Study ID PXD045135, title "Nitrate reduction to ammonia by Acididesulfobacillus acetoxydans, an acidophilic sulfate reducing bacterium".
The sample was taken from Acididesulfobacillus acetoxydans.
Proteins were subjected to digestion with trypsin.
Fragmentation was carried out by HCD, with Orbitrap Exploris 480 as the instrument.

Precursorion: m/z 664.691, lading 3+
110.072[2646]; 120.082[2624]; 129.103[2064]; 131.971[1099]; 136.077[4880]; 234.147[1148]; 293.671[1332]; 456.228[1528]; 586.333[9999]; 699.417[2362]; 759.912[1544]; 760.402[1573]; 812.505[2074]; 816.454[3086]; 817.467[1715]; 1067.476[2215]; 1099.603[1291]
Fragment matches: 136.077 -> imm(Y), 293.671 -> y5^2, 586.333 -> y5, 699.417 -> y6, 812.505 -> y7, 1067.476 -> b9
Proposed peptide: TPADENYLYLLLPVRTN [0.90]
Monoisotopic mass: 1991.0364 Da
Explained intensity: 53%
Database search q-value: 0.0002
Protein match: Beta sliding clamp (DEACI_0452, A0A8S0VVM9)
Protein positions: 352-368
Observed mass: 1991.051 Da